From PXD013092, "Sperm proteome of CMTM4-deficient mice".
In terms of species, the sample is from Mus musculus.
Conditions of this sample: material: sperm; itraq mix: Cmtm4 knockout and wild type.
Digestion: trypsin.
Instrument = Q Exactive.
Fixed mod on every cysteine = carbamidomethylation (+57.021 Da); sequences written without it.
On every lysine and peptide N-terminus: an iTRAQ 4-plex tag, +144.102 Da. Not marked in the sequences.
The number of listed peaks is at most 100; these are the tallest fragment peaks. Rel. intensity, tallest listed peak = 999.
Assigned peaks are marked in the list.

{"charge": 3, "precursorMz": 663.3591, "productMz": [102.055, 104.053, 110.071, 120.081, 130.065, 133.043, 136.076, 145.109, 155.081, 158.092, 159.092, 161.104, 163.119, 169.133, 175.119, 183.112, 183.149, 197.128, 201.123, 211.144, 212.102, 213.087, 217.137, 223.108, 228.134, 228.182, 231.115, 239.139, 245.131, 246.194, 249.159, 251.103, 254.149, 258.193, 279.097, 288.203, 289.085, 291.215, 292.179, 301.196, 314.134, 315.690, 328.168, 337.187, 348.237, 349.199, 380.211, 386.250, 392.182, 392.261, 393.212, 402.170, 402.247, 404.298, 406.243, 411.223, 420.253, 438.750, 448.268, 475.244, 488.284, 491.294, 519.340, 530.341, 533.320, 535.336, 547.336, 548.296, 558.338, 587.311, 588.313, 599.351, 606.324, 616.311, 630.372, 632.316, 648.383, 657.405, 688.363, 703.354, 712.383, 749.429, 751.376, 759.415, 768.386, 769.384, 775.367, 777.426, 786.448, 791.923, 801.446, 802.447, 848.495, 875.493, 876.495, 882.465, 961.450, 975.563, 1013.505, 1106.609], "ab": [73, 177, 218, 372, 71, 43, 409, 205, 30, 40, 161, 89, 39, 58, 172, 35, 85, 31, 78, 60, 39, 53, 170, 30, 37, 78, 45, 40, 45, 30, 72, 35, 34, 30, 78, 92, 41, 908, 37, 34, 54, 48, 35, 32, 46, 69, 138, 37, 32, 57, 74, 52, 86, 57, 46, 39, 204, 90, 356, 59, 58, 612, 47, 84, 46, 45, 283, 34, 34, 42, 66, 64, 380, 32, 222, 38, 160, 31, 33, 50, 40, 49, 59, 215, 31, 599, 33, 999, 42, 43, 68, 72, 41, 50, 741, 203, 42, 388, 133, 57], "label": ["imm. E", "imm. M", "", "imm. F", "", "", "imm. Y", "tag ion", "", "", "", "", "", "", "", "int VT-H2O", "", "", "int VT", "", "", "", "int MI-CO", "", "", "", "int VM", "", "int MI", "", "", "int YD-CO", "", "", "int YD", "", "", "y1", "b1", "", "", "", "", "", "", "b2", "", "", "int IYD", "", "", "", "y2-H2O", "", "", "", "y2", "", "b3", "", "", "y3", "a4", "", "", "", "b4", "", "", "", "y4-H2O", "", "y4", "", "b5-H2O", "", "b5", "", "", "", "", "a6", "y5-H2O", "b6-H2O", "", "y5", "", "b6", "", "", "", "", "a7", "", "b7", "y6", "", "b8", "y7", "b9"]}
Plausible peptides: {"FGVVTEVVMIYDAEK": 0.99}
Modified residues: only the fixed ones
Formula: C86[13C]6H146N18[15N]2O26S
Monoisotopic mass: 1987.0580 Da
Share of listed intensity explained: 71%
Bonds covered: 14 of 14
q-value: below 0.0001
Protein: DAZ-associated protein 1 (Dazap1, Q9JII5)
Species: Mus musculus
Residues whose order the peaks leave open: none